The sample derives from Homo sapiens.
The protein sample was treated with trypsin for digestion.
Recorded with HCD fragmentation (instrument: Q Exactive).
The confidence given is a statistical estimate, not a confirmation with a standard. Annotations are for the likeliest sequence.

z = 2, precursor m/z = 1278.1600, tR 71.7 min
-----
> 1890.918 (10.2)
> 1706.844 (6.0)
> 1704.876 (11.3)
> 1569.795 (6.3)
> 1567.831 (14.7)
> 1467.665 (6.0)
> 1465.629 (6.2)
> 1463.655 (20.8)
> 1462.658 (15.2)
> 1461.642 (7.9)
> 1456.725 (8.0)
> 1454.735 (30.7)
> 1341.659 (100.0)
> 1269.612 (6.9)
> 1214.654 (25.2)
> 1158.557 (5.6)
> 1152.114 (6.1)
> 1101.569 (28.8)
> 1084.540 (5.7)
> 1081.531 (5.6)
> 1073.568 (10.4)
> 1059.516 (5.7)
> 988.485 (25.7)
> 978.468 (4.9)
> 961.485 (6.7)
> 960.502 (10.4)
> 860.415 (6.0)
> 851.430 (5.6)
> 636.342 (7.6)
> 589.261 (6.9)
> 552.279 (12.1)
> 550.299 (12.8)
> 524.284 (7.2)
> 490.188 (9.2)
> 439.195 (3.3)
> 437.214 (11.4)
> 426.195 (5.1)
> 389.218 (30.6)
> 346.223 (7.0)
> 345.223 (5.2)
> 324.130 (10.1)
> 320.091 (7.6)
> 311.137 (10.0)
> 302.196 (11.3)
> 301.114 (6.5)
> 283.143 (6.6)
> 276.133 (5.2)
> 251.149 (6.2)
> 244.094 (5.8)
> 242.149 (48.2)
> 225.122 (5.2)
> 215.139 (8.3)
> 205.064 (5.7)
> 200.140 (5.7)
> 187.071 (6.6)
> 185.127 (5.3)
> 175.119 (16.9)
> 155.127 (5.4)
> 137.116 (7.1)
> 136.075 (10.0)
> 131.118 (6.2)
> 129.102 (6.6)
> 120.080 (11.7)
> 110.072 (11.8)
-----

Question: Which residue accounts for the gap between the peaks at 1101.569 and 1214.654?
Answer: Spacing 113.085 -> leucine or isoleucine (L/I), residue mass 113.084.

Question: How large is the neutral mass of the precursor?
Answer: Evaluating 2 × (m/z − 1.00728) gives 2554.305 Da.

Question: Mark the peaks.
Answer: y1 +R 175.12, y3 +AV 345.22, y5 +YQ 636.34, y9 1081.53, y11 +PY 1341.66, y12 +L 1454.74, y13 +L 1567.83, y14 +H 1704.88, y16 +GE 1890.92, b2 +LQ 242.15, b3 +F 389.22, b4 +Y 552.28, b7 +IGE 851.43, b8 +H 988.49, b9 +L 1101.57, b10 +L 1214.65, b14^2 860.42, b16^2 +TV 960.50, b2-NH3 225.12, b9-NH3 1084.54, a4 524.28, a9 1073.57, int. GE 187.07, int. HL 251.15, int. QF 276.13, int. FY-CO 283.14, int. FY 311.14, int. GEH 324.13, int. IGEH 437.21, int. QFY 439.20, immonium H 110.07, immonium F 120.08, immonium Y 136.08

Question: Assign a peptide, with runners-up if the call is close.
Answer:
1. LQFYIGEHLLPYNMTVYQAVR | confident

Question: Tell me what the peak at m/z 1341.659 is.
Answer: The peak at m/z 1341.659 is y11: the last 11 residues (PYNMTVYQAVR), charge 1+.

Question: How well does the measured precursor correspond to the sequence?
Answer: m/z calculated: 1278.1594. Resulting error: +0.5 ppm.

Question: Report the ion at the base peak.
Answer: You are looking at y11 at m/z 1341.659, which corresponds to the last 11 residues (PYNMTVYQAVR), charge 1+.